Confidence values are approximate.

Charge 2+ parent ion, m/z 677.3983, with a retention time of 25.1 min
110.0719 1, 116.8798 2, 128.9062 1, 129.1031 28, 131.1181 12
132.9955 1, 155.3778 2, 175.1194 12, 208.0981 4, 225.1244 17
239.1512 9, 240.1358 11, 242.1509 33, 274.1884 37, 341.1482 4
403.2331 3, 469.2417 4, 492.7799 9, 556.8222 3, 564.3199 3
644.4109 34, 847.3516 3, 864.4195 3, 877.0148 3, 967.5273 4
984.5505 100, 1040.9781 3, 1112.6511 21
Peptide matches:
#1 LQKPQDKLEVR	0.99
PTMs: none | Chemical formula: C59H104N18O18 | Share of listed intensity explained: 77% | From protein: Phospholipase B1, membrane-associated (PLB1, Q6P1J6) | Residues: 353-363 | Species: Homo sapiens
What each peak is:
175.1194,y(1) +R
274.1884,y(2) +V
403.2331,y(3) +E
644.4109,y(5) +KL
984.5505,y(8) +PQD
492.7799,y(8)++
1112.6511,y(9) +K
556.8222,y(9)++
242.1509,b(2) +LQ
967.5273,y(8)-NH3
225.1244,b(2)-NH3
341.1482,internal PQD
469.2417,internal KPQD

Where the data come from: The sample is from Homo sapiens. Digestion enzyme: trypsin. Fragmentation method: HCD.